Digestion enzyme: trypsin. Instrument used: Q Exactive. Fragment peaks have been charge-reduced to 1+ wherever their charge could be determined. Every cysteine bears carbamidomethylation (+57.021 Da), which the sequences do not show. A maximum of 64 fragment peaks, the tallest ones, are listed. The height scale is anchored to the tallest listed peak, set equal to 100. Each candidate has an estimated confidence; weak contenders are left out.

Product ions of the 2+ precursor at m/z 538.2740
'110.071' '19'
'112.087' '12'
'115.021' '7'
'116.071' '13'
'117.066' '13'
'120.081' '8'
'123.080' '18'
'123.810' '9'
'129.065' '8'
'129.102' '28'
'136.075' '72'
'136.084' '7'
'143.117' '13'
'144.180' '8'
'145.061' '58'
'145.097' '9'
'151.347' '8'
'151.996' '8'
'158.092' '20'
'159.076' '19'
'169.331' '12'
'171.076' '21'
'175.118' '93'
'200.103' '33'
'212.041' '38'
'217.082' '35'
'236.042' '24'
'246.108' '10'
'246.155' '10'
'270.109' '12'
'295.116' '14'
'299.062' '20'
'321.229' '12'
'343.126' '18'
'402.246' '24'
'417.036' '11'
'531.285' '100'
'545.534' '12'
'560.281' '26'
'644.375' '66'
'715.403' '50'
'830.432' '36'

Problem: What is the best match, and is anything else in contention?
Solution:
* SGTDALEQVR (high, 99%)

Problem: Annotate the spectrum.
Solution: R-17 immonium (112.087), a2 (117.066), b2 (145.061), y1-17 (158.092), internal-GT (159.076), y1 (175.118), internal-TD (217.082), b3 (246.108), b4-18 (343.126), y3 (402.246), y4 (531.285), y5 (644.375), y6 (715.403), y7 (830.432)

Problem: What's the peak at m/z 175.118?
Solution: Peak at m/z 175.118, assigned y1: the last residue (R), charge 1+.

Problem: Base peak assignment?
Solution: The annotation at m/z 531.285 is y4, which stands for the last 4 residues (EQVR), charge 1+.

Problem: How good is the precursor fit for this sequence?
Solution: The m/z calculates to 538.2726, so the error is +2.7 ppm.